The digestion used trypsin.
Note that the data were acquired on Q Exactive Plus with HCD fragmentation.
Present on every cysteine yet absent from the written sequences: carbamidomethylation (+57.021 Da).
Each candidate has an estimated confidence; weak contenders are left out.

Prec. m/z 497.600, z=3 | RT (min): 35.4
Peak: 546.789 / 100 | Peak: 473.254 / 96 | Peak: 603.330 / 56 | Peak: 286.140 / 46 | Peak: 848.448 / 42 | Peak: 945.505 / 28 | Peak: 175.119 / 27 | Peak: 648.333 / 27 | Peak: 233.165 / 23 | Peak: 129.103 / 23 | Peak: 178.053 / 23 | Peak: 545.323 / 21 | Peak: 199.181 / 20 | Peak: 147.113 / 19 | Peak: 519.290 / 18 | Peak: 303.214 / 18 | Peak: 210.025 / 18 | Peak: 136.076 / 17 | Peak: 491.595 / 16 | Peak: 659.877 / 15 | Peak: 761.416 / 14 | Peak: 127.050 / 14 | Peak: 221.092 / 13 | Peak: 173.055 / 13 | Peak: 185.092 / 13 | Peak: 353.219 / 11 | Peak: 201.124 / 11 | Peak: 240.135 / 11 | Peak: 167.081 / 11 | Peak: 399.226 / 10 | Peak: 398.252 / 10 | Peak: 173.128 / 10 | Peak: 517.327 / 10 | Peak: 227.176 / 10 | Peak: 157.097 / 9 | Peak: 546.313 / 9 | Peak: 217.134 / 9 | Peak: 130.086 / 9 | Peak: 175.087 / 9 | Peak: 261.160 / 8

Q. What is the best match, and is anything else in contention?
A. GDLLFPSIESEKR (almost certain)

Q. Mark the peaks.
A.
157.10,int(PS-CO)
167.08,int(PS-H2O)
173.06,b2
173.13,int(SI-CO)
175.12,y1
185.09,int(PS)
199.18,int(LL-CO)
201.12,int(SI)
227.18,int(LL)
233.17,int(LF-CO)
261.16,int(LF)
286.14,b3
303.21,y2
399.23,b4
473.25,y8++
491.60,precursor-H2O+++
519.29,y4
546.79,y9++
603.33,y10++
648.33,y5
659.88,y11++
761.42,y6
848.45,y7
945.51,y8

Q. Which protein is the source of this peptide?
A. Small ribosomal subunit protein eS27 (rps27, Q8T1V4), residues 6 to 18.

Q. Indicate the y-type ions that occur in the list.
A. y1, y2, y4, y5, y6, y7, y8, y9, y10 and y11.

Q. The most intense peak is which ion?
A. At m/z 546.789 the ion is y9++, which denotes the last 9 residues (FPSIESEKR), charge 2+.